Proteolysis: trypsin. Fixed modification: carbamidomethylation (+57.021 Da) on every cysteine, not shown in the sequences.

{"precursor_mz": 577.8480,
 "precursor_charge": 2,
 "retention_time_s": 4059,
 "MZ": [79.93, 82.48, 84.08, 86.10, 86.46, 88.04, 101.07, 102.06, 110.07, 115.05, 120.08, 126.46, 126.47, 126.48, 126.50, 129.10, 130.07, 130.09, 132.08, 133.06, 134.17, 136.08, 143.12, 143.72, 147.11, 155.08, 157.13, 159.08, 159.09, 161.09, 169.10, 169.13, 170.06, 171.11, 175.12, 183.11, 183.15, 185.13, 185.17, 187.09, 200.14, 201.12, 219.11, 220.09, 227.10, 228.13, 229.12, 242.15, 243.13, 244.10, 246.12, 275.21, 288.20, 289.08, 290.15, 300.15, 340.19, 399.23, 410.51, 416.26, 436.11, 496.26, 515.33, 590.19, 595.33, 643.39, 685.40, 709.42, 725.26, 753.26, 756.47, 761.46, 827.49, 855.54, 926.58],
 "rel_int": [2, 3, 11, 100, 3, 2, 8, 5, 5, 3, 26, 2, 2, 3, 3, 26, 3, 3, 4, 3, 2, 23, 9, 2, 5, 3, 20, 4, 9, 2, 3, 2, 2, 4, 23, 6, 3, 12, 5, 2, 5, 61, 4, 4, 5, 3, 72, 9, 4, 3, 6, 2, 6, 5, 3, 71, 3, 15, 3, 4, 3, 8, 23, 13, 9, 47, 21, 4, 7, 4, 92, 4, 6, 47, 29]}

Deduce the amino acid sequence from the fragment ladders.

The 2+ precursor ion, m/z 577.8480, has neutral mass 1153.681 Da.

y series, read from the C-terminus, starting from water plus a proton (19.018):
y1 175.12: +156.10 = R
y2 288.20: +113.08 = L/I
y3 416.26: +128.06 = Q
y4 515.33: +99.07 = V
y5 643.39: +128.06 = Q
y6 756.47: +113.08 = L/I
y7 855.54: +99.07 = V
y8 926.58: +71.04 = A
Spacing between the final y ion and MH+: 228.11 = a gap that may be D + L/I, or E + V, or M + P (this step gives no order)

Here is the b series, read from the N-terminus and starting from a proton (1.007):
b2 229.12: +228.11 = a gap that may be D + L/I, or E + V, or M + P (this step gives no order)
b3 300.15: +71.03 = A
b4 399.23: +99.08 = V

The steps fix [228.11]AVLQVQLR, where a mass stands for residues that they leave open. Leu and Ile weigh the same, so both are written L.

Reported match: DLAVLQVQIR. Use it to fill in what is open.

DL accounts for the 228.11 gap (calc. 228.111).
Calculated mass 1153.682 Da; observed 1153.681 Da.

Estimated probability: 99%
What each peak is: 175.12 [y_1], 288.20 [y_2], 416.26 [y_3], 515.33 [y_4], 643.39 [y_5], 756.47 [y_6], 855.54 [y_7], 926.58 [y_8], 229.12 [b_2], 300.15 [b_3], 399.23 [b_4], 88.04 [a_1], 201.12 [a_2], 143.12 [int. AV-CO], 157.13 [int. LA-CO], 171.11 [int. AV], 185.13 [int. LA], 200.14 [int. QV-CO], 228.13 [int. QV], 242.15 [int. LQ], 86.10 [imm. L/I], 101.07 [imm. Q]